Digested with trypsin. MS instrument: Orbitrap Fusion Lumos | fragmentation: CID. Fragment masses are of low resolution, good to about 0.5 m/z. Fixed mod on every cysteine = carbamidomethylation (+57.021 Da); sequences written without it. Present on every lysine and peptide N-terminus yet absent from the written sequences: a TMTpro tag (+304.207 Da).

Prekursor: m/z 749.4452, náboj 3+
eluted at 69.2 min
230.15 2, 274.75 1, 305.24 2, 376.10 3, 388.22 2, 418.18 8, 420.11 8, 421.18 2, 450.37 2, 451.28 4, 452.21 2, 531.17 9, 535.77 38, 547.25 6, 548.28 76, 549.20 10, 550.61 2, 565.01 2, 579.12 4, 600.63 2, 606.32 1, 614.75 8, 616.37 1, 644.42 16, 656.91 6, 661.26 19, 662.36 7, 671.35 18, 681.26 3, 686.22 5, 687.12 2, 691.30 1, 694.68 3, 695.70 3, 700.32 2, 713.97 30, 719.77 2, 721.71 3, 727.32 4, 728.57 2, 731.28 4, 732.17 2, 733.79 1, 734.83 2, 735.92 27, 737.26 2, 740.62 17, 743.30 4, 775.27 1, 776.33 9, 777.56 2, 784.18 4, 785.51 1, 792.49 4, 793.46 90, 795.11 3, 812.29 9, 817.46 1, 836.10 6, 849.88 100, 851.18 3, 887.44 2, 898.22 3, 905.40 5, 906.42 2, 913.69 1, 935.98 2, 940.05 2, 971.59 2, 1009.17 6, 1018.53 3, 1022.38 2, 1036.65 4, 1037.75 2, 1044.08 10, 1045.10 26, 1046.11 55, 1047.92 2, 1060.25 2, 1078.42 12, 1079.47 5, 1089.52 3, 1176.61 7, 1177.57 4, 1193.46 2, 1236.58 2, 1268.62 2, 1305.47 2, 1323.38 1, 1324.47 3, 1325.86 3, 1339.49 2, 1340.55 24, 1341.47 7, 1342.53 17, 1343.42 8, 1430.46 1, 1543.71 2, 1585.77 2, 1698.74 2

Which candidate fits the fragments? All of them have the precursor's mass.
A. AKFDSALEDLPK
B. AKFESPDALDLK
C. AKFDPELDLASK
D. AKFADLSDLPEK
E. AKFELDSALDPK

AKFDSALEDLPK, listed as A. Matched b and y fragment ions: 23 for A, 8 for B, 9 for C, 10 for D and 14 for E.

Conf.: near certain, 99%
Assigned peaks:
| m/z | ion |
|---|---|
| 451.28 | y1 |
| 548.28 | y2 |
| 661.26 | y3 |
| 776.33 | y4 |
| 905.40 | y5 |
| 1018.53 | y6 |
| 1089.52 | y7 |
| 1176.61 | y8 |
| 935.98 | y11(2+) |
| 376.10 | b1 |
| 535.77 | b4(2+) |
| 614.75 | b6(2+) |
| 671.35 | b7(2+) |
| 735.92 | b8(2+) |
| 1585.77 | b9 |
| 793.46 | b9(2+) |
| 1698.74 | b10 |
| 849.88 | b10(2+) |
| 531.17 | y2-NH3 |
| 644.42 | y3-NH3 |
| 452.21 | y1 isotope |
| 549.20 | y2 isotope |
| 662.36 | y3 isotope |
| 906.42 | y5 isotope |
| 1177.57 | y8 isotope |